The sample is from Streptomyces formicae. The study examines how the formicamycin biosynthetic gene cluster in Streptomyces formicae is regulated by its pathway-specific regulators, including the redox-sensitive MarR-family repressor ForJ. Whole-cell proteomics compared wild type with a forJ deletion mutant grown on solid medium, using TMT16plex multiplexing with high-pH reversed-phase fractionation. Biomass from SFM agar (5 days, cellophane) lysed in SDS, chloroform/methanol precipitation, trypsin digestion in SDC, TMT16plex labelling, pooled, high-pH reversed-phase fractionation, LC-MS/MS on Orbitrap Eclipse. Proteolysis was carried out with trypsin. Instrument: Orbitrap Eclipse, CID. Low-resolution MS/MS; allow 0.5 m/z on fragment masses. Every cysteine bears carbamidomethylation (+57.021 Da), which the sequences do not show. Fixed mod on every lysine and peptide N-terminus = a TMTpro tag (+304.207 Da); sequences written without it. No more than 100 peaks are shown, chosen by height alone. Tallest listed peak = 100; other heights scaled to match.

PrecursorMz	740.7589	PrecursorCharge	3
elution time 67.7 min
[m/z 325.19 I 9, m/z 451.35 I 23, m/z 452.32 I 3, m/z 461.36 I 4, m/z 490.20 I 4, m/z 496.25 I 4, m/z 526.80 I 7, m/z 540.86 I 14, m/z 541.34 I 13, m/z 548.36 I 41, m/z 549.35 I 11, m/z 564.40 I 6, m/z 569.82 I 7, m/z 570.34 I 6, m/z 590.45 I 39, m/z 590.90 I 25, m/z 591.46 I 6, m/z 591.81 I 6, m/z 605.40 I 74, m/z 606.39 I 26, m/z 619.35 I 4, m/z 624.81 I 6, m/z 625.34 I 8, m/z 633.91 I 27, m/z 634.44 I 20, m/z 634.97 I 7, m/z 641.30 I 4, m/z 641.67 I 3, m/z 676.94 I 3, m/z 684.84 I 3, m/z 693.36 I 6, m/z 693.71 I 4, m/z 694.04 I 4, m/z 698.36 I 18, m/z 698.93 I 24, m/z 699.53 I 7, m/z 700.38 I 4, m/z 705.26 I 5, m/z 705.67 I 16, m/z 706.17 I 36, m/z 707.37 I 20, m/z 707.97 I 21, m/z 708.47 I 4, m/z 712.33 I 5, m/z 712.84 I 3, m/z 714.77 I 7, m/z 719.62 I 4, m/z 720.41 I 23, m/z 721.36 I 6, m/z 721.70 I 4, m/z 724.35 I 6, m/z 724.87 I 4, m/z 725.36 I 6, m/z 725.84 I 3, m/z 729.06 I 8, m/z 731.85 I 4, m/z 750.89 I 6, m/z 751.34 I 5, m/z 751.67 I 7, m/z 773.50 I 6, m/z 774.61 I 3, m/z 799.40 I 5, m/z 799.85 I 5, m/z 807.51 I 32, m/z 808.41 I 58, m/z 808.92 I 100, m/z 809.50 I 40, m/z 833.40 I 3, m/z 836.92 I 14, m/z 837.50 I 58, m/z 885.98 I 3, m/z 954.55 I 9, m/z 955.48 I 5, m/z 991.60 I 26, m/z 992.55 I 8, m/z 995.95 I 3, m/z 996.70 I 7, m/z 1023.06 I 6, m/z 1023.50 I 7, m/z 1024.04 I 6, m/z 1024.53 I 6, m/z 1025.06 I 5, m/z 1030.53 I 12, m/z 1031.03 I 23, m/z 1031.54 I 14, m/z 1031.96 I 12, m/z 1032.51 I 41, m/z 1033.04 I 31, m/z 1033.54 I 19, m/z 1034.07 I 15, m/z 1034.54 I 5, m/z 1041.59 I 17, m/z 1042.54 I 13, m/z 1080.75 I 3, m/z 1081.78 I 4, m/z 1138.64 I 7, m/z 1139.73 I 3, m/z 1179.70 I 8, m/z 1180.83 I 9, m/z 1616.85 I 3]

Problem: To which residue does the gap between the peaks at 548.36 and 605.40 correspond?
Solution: It works out to 57.04, which fits glycine (G) (residue mass 57.02).

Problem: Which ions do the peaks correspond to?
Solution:
451.35	y1
452.32	y1 13C
461.36	b1
540.86	b8^2
548.36	y2
549.35	y2 13C
590.45	b9^2
605.40	y3
606.39	y3 13C
625.34	b10-17^2 or b10-18^2
633.91	b10^2
698.36	b11-18^2
720.41	y4
721.36	y4 13C
724.35	y11^2
750.89	b12^2
773.50	b5
774.61	b5 13C
807.51	y5
808.92	b13^2
836.92	b14^2
954.55	y6
955.48	y6 13C
1041.59	y7
1042.54	y7 13C
1080.75	b8
1179.70	b9

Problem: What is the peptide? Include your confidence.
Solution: RPAGSPPLVSFSDGPK
Match confidence: almost certain

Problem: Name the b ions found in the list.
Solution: b1, b5, b8, b9, b10, b12, b13 and b14.

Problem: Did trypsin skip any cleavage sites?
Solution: Zero.

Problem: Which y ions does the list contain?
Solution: y1, y2, y3, y4, y5, y6, y7 and y11.